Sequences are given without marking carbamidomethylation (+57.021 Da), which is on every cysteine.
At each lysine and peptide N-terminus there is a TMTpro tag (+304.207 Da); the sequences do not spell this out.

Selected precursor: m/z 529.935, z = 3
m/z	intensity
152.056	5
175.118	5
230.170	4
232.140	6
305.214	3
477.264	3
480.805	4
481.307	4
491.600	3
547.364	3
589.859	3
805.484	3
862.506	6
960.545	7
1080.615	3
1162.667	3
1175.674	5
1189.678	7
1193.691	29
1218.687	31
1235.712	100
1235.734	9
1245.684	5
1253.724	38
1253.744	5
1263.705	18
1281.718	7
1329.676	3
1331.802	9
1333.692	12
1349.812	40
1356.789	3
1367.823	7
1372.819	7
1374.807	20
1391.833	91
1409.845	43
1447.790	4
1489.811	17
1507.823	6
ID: S(ph)RS(ph)KEGR, probability 0.90
Theoretical neutral mass: 1586.7828 Da
Intensity explained: 4%
Bonds covered: 2 of 6
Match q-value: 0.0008
Order not fixed by the main ion series: S1-E5
Fragment matches: y1 at 175.118, y2 at 232.140, intact tag at 305.214, y5-H3PO4 at 862.506

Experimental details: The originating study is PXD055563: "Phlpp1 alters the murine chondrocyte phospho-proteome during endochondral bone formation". The sample analysed here came from Mus musculus. The sample: material: chondrocytes; extract: phosphopeptide enriched (Fe-NTA); fraction: 02. Digestion of the proteins employed trypsin. The instrument in this experiment was Orbitrap Fusion Lumos.